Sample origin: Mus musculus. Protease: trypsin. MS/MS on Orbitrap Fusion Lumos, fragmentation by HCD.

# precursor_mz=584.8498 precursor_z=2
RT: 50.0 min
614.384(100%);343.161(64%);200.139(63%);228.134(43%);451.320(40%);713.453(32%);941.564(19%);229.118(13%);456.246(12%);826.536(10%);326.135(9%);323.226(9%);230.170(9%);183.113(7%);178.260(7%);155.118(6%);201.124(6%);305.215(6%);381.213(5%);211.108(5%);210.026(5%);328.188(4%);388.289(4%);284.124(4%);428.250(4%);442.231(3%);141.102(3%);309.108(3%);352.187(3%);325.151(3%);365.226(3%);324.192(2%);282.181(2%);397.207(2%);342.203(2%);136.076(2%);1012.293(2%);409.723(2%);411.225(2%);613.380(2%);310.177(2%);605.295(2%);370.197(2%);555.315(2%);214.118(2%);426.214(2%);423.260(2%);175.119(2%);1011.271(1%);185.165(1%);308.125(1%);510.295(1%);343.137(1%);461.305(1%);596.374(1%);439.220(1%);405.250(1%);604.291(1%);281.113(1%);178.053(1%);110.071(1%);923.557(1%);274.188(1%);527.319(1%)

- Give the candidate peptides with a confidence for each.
  NIDLVYK(+304.21)
Match probability: 0.98

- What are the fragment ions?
  451.320	y1
614.384	y2
713.453	y3
826.536	y4
941.564	y5
228.134	b2
343.161	b3
456.246	b4
555.315	b5
596.374	y2-H2O
923.557	y5-H2O
211.108	b2-NH3
325.151	b3-H2O
326.135	b3-NH3
439.220	b4-NH3
200.139	a2
428.250	a4
527.319	a5
201.124	internal ID-CO
229.118	internal ID
328.188	internal DLV
342.203	internal IDL
136.076	imm Y
305.215	whole tag

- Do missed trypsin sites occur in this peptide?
  No site was missed.

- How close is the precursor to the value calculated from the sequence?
  The deviation from the calculated m/z of 584.8485 is +2.3 ppm.